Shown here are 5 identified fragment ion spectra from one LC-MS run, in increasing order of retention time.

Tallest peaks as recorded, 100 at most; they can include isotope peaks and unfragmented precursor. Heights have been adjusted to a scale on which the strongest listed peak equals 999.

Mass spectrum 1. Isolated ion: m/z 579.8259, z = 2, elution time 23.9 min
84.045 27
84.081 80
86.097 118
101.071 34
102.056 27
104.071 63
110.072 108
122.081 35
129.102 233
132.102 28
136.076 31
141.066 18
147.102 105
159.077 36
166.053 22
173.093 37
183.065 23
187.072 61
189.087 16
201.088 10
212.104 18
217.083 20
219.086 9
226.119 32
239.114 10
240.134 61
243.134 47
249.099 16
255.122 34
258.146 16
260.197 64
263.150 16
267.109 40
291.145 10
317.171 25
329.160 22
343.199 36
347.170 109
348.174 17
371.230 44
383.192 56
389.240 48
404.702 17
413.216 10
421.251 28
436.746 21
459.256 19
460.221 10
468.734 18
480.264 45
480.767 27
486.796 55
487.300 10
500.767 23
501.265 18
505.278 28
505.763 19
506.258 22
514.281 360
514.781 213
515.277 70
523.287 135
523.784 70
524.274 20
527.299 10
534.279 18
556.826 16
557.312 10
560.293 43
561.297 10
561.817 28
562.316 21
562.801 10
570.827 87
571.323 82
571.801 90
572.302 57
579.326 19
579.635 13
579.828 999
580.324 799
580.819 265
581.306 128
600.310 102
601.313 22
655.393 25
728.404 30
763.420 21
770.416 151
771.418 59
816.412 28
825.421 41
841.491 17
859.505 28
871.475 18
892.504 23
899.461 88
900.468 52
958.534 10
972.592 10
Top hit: GEIARKDEKL
Confidence: very strong
Peak labels: 132.102 [y1], 260.197 [y2], 389.240 [y3], 859.505 [y7], 972.592 [y8], 486.796 [y8++], 187.072 [b2], 527.299 [b5], 655.393 [b6], 770.416 [b7], 899.461 [b8], 514.281 [b9++], 371.230 [y3-H2O], 841.491 [y7-H2O], 421.251 [y7-H2O++], 505.278 [b9-H2O++], 505.763 [b9-NH3++], 159.077 [a2], 570.827 [p-H2O++], 579.828 [p++], 501.265 [internal KDEK], 84.045 [immonium E-H2O], 84.081 [immonium K-NH3], 86.097 [immonium L/I], 102.056 [immonium E], 487.300 [y8++ 13C], 514.781 [b9++ 13C], 771.418 [b7 13C], 900.468 [b8 13C]

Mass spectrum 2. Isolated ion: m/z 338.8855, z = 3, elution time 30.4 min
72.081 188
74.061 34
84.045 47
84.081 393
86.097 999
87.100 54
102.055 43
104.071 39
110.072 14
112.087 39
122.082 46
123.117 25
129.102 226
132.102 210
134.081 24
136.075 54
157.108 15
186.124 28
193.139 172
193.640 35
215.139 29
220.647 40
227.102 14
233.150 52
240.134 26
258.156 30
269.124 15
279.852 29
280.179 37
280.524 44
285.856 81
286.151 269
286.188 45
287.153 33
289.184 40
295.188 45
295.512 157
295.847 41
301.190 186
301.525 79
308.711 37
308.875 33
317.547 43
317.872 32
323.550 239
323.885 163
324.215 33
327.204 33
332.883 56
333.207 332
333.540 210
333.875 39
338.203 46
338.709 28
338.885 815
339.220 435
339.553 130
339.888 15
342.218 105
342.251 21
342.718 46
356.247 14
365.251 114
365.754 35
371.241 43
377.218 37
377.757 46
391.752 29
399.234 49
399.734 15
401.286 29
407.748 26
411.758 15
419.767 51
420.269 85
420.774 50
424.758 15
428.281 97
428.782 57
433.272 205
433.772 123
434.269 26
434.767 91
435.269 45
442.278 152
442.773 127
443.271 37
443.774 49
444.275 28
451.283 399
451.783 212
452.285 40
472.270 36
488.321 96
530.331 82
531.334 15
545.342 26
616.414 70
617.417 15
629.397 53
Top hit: RELISRKL
Confidence: strong
Peak labels: 132.102 [y1], 616.414 [y5], 308.711 [y5++], 365.251 [y6++], 286.151 [b2], 399.234 [b3], 442.278 [b7++], 356.247 [y6-H2O++], 269.124 [b2-NH3], 433.272 [b7-H2O++], 258.156 [a2], 371.241 [a3], 332.883 [p-H2O+++], 333.207 [p-NH3+++], 338.885 [p+++], 84.045 [immonium E-H2O], 84.081 [immonium K-NH3], 86.097 [immonium L/I], 102.055 [immonium E], 112.087 [immonium R-NH3], 87.100 [immonium L/I 13C], 287.153 [b2 13C], 333.540 [p-NH3+++ 13C], 333.875 [p-NH3+++ 13C2], 339.220 [p+++ 13C], 339.553 [p+++ 13C2], 339.888 [p+++ 13C3], 365.754 [y6++ 13C], 433.772 [b7-H2O++ 13C], 617.417 [y5 13C]

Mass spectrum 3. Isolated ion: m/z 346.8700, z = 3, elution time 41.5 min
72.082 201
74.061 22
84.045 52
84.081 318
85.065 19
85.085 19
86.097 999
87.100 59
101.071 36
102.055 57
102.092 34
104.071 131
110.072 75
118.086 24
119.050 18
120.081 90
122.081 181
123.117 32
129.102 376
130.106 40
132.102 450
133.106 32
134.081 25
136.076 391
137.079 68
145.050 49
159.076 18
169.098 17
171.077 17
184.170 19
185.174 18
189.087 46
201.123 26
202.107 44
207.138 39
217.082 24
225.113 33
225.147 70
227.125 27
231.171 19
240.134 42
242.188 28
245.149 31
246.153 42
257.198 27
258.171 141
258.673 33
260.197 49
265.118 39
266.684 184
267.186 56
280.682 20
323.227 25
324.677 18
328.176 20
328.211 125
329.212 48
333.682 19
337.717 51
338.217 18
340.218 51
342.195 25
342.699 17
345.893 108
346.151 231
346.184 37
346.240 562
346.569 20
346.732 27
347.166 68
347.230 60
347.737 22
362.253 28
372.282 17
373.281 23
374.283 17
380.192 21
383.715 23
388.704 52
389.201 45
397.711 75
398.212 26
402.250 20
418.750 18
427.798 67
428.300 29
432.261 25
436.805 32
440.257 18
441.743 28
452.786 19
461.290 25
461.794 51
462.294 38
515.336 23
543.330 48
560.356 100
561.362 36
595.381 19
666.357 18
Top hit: KEAIHSQLL
Confidence: strong
Peak labels: 132.102 [y1], 666.357 [b6], 333.682 [b6++], 397.711 [b7++], 240.134 [b2-H2O], 324.677 [b6-H2O++], 388.704 [b7-H2O++], 389.201 [b7-NH3++], 84.045 [immonium E-H2O], 84.081 [immonium K-NH3], 86.097 [immonium L/I], 101.071 [immonium Q], 102.055 [immonium E], 110.072 [immonium H], 85.085 [immonium K-NH3 13C], 87.100 [immonium L/I 13C], 133.106 [y1 13C], 398.212 [b7++ 13C]

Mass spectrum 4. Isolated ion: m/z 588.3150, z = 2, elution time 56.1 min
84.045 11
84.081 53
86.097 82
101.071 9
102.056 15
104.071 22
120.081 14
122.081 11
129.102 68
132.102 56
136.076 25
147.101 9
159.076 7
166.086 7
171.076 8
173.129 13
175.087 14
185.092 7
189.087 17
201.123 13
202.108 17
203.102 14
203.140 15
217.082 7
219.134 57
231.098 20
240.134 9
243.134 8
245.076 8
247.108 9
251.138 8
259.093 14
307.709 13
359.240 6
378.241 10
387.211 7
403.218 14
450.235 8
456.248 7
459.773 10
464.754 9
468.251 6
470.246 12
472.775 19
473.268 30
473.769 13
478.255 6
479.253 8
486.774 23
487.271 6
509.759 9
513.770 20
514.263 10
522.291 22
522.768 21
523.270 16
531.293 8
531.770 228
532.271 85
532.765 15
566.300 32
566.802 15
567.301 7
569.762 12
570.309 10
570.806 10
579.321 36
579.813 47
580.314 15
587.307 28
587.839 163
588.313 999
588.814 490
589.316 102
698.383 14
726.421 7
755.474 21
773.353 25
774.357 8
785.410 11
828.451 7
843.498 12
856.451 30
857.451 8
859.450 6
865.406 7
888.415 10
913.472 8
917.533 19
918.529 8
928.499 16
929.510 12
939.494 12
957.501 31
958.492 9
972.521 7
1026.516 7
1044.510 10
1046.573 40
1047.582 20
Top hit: LERGLESATSL
Confidence: very strong
Peak labels: 132.102 [y1], 219.134 [y2], 478.255 [y5], 531.770 [y10++], 243.134 [b2], 698.383 [b6], 785.410 [b7], 856.451 [b8], 957.501 [b9], 479.253 [b9++], 522.768 [b10++], 201.123 [y2-H2O], 939.494 [b9-H2O], 470.246 [b9-H2O++], 1026.516 [b10-H2O], 828.451 [a8], 929.510 [a9], 588.313 [p++], 159.076 [internal SA], 171.076 [internal TS-H2O], 189.087 [internal TS], 217.082 [internal ES], 84.045 [immonium E-H2O], 86.097 [immonium L/I], 102.056 [immonium E], 523.270 [b10++ 13C], 532.271 [y10++ 13C], 588.814 [p++ 13C], 589.316 [p++ 13C2], 857.451 [b8 13C]

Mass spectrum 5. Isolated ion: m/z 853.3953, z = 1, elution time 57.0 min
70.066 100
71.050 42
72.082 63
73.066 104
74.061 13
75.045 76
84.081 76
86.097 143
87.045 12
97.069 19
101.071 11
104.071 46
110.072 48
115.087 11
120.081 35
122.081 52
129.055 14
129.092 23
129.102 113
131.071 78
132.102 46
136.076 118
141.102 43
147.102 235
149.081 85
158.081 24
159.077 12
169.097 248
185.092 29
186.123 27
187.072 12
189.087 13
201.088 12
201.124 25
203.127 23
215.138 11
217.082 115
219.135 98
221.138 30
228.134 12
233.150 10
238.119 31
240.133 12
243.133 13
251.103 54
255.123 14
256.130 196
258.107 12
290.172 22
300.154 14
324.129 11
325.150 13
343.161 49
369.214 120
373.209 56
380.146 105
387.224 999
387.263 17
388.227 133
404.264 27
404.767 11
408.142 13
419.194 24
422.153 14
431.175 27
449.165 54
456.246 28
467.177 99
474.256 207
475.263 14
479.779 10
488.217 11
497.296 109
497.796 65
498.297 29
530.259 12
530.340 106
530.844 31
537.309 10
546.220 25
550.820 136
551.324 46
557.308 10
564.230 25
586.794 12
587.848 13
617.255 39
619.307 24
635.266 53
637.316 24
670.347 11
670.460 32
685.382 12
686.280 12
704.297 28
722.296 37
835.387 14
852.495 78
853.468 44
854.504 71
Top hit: SEYSPASL
Confidence: very strong
Peak labels: 132.102 [y1], 219.135 [y2], 290.172 [y3], 387.224 [y4], 474.256 [y5], 637.316 [y6], 217.082 [b2], 380.146 [b3], 467.177 [b4], 564.230 [b5], 635.266 [b6], 722.296 [b7], 201.124 [y2-H2O], 369.214 [y4-H2O], 456.246 [y5-H2O], 619.307 [y6-H2O], 449.165 [b4-H2O], 546.220 [b5-H2O], 617.255 [b6-H2O], 704.297 [b7-H2O], 189.087 [a2], 835.387 [p-H2O], 141.102 [internal PA-CO], 159.077 [internal AS], 169.097 [internal PA], 185.092 [internal SP], 238.119 [internal SPA-H2O], 251.103 [internal YS], 256.130 [internal SPA], 343.161 [internal SPAS], 419.194 [internal YSPA], 70.066 [immonium P], 86.097 [immonium L/I], 136.076 [immonium Y], 388.227 [y4 13C], 475.263 [y5 13C]

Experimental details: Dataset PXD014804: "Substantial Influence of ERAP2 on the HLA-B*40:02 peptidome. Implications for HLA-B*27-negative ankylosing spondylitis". Taxonomy: Homo sapiens. Experimental condition: strain: HMy2.C1R transfected with HLA-B*40:02; material: B lymphoblastoid cells; extract: HLA class I-bound peptides (W6/32 immunoaffinity, acid elution). No protease was added before measurement. Acquisition: HCD on Q Exactive.